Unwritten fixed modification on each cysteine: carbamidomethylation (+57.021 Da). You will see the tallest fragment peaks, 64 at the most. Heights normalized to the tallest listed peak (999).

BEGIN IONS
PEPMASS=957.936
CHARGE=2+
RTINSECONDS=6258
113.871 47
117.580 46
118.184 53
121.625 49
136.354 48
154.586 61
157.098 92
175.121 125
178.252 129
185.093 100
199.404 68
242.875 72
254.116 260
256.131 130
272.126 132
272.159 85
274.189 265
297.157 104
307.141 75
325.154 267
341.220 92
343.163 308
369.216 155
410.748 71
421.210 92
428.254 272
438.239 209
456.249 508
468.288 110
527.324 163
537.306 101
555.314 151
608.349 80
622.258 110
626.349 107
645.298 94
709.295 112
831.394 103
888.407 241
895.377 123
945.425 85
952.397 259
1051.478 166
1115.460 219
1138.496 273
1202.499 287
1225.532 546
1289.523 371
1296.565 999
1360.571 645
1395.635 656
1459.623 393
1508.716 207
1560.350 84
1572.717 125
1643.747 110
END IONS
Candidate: SPSALVASSYGWSGNM(+15.99)ER [99%]
PTMs: oxidation on M16
Monoisotopic mass: 1913.8578 Da
Cleavages seen: 13 of 17
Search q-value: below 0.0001
From protein: Endoplasmin homolog (enpl-1, Q22235)
Location: 620-637
Measured neutral mass: 1913.857 Da
Interpreted peaks:
  157.098 a2
  175.121 y1
  185.093 b2
  254.116 b3-H2O
  256.131 int PSA
  272.126 b3
  272.159 int SAL
  325.154 b4-H2O
  343.163 b4
  369.216 int PSAL
  428.254 a5
  438.239 b5-H2O
  456.249 b5
  527.324 a6
  537.306 b6-H2O
  555.314 b6
  608.349 b7-H2O
  622.258 y5
  626.349 b7
  645.298 y6-CH4SO
  709.295 y6
  895.377 y7
  952.397 y8
  1115.460 y9
  1138.496 y10-CH4SO
  1202.499 y10
  1225.532 y11-CH4SO
  1289.523 y11
  1296.565 y12-CH4SO
  1360.571 y12
  1395.635 y13-CH4SO
  1459.623 y13
  1508.716 y14-CH4SO
  1572.717 y14
  1643.747 y15

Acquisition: The sample was taken from Caenorhabditis elegans. Sample details: material: whole body; genotype: wild type; treatment: Pseudomonas lurida MYb11; time: 12 h post L4 (young adult); medium: peptone-free medium plates. Digest: trypsin. Spectra were recorded on Orbitrap Fusion Lumos using HCD fragmentation.